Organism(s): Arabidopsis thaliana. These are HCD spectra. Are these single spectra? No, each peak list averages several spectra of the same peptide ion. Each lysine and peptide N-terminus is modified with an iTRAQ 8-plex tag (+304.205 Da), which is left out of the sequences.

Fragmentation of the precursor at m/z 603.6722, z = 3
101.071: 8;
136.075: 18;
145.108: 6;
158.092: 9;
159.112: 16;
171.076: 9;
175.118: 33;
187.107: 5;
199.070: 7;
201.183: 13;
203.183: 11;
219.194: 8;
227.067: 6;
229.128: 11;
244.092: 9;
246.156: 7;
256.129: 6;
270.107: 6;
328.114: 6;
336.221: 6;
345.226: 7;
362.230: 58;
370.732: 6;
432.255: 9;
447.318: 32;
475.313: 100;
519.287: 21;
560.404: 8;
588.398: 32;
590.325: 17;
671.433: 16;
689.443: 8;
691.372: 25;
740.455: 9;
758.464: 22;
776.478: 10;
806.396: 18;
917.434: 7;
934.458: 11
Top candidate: GLLTSVQDTASSVAR
Reliability: very strong, 99%
Mods: only the fixed ones | Formula: C69[13C]7H133N22[15N]O27 | Calculated mass: 1807.9946 Da | Bonds covered: 14 of 14
Annotation:
y1: 175.118
y2: 246.156
y3: 345.226
y4: 432.255
y5: 519.287
y6: 590.325
y7: 691.372
y8: 806.396
y9: 934.458
b1: 362.230
b2: 475.313
b3: 588.398
b4: 689.443
b5: 776.478
y1-17: 158.092
y2-17: 229.128
y9-17: 917.434
b4-18: 671.433
b5-18: 758.464
a2: 447.318
a3: 560.404
internal-SV-28: 159.112
internal-SV: 187.107
internal-QD: 244.092
Imm-Q: 101.071